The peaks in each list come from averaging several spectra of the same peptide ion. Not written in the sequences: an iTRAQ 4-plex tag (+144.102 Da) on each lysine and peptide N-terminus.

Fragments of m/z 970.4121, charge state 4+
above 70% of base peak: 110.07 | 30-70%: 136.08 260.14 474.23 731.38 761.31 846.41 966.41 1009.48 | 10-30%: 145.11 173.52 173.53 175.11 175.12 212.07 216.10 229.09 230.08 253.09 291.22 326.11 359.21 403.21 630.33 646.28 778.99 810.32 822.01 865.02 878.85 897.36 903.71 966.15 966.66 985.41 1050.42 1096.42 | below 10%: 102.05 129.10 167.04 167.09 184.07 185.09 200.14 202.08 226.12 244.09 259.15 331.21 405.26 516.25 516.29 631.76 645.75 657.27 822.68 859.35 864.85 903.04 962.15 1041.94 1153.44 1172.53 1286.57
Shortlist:
- DVDGDDYGDGHTNNHVNIHDEENYYDTNINNR - secure
Formula: C157[13C]3H228N49[15N]O64 | Theoretical neutral mass: 3877.6194 Da | Backbone bonds with an ion: 23 of 31 | Stretches of unproven order: G4-D5, Y7-D9, T12-N14, V16-N17, H19-D20
Peak identities:
imm(E): 102.05
imm(H): 110.07
imm(Y): 136.08
tag ion: 145.11
y1: 175.12
int. TN: 216.10
int. NN: 229.09
int. GDG: 230.08
int. EN: 244.09
int. HD: 253.09
b1: 260.14
a2: 331.21
b2: 359.21
y3: 403.21
b3: 474.23
y4: 516.29
y5: 630.33
b11++: 645.75
b5: 646.28
b17+++: 657.27
y6: 731.38
b6: 761.31
b20+++: 778.99
b14++: 810.32
b21+++: 822.01
y7: 846.41
b22+++: 865.02
b15++: 878.85
b23+++: 903.04
prec-NH3++++: 966.15
prec-NH3++++ isotope: 966.41
prec-NH3++++ 2nd isotope: 966.66
b17++: 985.41
y8: 1009.48
b18++: 1041.94
b9: 1096.42
b10: 1153.44
y9: 1172.53
y10: 1286.57

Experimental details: Source organism: Plasmodium falciparum. Fragmentation mode: HCD.